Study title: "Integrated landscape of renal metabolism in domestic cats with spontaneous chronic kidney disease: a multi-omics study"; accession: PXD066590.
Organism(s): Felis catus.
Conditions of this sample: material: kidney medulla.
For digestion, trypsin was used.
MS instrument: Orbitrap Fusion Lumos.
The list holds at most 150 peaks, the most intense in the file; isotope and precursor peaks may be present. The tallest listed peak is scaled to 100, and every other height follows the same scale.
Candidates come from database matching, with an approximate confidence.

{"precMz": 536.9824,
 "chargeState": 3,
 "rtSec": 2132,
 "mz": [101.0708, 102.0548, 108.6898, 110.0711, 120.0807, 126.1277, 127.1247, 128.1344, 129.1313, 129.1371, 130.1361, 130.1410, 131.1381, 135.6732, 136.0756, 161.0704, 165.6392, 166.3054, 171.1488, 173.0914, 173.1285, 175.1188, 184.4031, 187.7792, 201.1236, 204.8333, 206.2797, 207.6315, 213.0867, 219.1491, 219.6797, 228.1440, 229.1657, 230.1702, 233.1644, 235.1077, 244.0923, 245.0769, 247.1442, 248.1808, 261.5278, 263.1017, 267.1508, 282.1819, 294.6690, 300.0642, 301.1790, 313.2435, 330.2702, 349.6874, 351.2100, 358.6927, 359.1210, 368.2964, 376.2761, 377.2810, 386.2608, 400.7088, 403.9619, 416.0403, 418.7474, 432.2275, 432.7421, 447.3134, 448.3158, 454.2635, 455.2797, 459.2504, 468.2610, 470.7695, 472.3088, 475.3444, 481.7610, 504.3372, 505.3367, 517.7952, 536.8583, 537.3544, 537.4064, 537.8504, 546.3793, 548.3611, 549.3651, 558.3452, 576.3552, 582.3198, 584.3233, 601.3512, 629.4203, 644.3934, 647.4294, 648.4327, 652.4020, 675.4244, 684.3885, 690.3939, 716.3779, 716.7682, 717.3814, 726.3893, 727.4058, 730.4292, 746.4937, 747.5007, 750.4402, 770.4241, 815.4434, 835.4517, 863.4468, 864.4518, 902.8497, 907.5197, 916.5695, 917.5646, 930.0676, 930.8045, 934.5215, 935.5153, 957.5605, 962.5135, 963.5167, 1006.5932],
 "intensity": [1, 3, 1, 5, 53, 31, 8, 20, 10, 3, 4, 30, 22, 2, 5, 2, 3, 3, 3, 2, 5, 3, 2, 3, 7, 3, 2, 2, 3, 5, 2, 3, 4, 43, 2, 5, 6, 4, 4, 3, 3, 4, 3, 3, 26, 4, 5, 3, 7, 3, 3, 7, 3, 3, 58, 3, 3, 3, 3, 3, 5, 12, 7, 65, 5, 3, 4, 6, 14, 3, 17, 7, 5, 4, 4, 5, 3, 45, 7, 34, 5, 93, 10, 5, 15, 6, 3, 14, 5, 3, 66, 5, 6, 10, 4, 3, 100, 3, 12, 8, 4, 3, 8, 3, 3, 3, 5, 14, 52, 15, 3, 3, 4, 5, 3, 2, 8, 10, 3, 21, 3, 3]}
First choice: K(tmt)NEDFVVTAK(tmt)
Confidence in the match: fairly confident, 90%
Elemental formula: C67[13C]8H123N15[15N]2O21
Error: -2.2 ppm
Explained intensity: 70%
Protein match: Complement C3 (C3, A0ABI8ASK7)
Residues: 1404-1413
Organism: Felis catus
Marked peaks:
m/z 102.0548: immonium E
m/z 120.0807: immonium F
m/z 126.1277: reporter
m/z 127.1247: reporter
m/z 128.1344: reporter
m/z 129.1313: reporter
m/z 129.1371: reporter
m/z 130.1361: reporter
m/z 130.1410: reporter
m/z 131.1381: reporter
m/z 173.0914: internal TA
m/z 173.1285: internal VT-28
m/z 201.1236: internal VT
m/z 219.1491: internal FV-28
m/z 228.1440: b(2)-17^2+
m/z 230.1702: intact tag
m/z 235.1077: internal DF-28
m/z 244.0923: internal NE
m/z 245.0769: internal ED
m/z 247.1442: internal FV
m/z 263.1017: internal DF
m/z 301.1790: b(3)^2+
m/z 330.2702: a(1)
m/z 349.6874: b(4)-18^2+
m/z 358.6927: b(4)^2+
m/z 359.1210: internal NED
m/z 376.2761: y(1)
m/z 377.2810: y(1) iso1
m/z 432.2275: b(5)^2+
m/z 447.3134: y(2)
m/z 448.3158: y(2) iso1
m/z 455.2797: b(2)-17
m/z 472.3088: b(2)
m/z 481.7610: b(6)^2+
m/z 548.3611: y(3)
m/z 549.3651: y(3) iso1
m/z 584.3233: b(3)-17
m/z 601.3512: b(3)
m/z 629.4203: y(4)-18
m/z 647.4294: y(4)
m/z 648.4327: y(4) iso1
m/z 716.3779: b(4)
m/z 717.3814: b(4) iso1
m/z 746.4937: y(5)
m/z 747.5007: y(5) iso1
m/z 835.4517: a(5)
m/z 863.4468: b(5)
m/z 864.4518: b(5) iso1
m/z 934.5215: a(6)
m/z 962.5135: b(6)
m/z 963.5167: b(6) iso1